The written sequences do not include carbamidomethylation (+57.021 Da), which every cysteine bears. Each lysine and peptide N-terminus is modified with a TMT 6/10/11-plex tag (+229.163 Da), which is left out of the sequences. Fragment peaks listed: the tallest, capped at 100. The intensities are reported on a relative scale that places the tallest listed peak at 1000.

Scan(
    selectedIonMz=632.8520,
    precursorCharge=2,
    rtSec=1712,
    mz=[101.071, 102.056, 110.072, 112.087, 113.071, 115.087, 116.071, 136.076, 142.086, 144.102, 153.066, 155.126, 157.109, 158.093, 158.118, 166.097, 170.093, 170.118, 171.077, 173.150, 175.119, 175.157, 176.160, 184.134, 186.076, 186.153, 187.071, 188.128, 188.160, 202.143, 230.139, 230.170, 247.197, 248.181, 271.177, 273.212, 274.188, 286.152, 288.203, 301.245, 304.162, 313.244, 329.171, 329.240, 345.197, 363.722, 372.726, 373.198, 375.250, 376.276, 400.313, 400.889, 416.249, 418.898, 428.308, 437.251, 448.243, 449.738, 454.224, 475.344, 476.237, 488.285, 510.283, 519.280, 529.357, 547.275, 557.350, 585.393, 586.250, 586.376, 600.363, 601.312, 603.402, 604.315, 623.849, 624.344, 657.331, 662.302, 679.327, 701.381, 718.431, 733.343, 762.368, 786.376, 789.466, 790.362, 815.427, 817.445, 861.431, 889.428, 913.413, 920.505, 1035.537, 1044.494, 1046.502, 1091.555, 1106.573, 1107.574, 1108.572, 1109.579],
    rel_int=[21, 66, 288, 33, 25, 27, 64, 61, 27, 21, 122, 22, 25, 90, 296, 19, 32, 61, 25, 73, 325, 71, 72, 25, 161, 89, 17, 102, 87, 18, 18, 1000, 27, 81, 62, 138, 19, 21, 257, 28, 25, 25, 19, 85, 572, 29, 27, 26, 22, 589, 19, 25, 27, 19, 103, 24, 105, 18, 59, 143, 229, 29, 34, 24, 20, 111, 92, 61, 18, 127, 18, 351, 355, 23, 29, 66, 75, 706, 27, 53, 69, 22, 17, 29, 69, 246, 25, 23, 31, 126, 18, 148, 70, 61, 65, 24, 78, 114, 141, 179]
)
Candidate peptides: {"DMAN[+0.9840]QVK": "99%"}
Formula: C48[13C]8H95N11[15N]2O17S | Calculated mass: 1263.6899 Da | Bonds covered: 6 of 6 | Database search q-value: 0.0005 | From protein: Parkinson disease protein 7 homolog (Park7, Q99LX0) | Taxon: Mus musculus | Measured neutral mass: 1263.689 Da | Order not fixed by the main ion series: none
Matched peaks: imm(Q) (101.071) | tag ion (230.170) | b1 (345.197) | y1 (376.276) | a2 (448.243) | y2 (475.344) | b2 (476.237) | a3 (519.280) | b3 (547.275) | y3-H2O (585.393) | y3-NH3 (586.376) | y3 (603.402) | parent-H2O(2+) (623.849) | parent-NH3(2+) (624.344) | b4 (662.302) | y4 (718.431) | a5 (762.368) | y5 (789.466) | b5 (790.362) | a6 (861.431) | b6 (889.428) | y6 (920.505)

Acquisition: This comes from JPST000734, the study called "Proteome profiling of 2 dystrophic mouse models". The sample material stems from Mus musculus. Sample details: strain: C57BL/6 background; material: tibialis anterior muscle; health: mixed: healthy and Duchenne muscular dystrophy models; time: 80 weeks of age; multiplexed genotypes: wild type, mdx, mdx52 (3 mice each); fraction: IEF fraction 25. Proteolysis was carried out with trypsin. Acquisition details: instrument Q Exactive, fragmentation HCD.